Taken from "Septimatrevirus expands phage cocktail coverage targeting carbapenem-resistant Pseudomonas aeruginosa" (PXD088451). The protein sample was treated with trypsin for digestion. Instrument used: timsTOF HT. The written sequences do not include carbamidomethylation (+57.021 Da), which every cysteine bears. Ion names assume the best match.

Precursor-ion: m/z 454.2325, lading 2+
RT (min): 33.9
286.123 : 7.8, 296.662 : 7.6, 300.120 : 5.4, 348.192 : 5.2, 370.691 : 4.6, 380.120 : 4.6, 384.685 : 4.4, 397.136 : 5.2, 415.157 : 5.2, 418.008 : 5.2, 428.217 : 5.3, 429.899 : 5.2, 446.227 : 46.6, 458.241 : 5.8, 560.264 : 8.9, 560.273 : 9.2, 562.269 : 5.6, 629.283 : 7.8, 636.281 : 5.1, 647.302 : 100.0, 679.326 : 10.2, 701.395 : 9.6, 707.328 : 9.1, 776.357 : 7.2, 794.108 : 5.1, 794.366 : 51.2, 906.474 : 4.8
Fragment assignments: y4 at 446.23, y5 +N at 560.26, y6 +S at 647.30, y7 +F at 794.37, b3 +LFS at 348.19, y4-18 at 428.22, y6-18 at 629.28, y7-18 at 776.36, internal PDS at 300.12
Plausible peptides:
1. LFSNPDSK [0.98]
Elemental formula: C40H62N10O14 | Explained intensity: 67% | Observed mass: 906.450 Da | Stretches of unproven order: P5-K8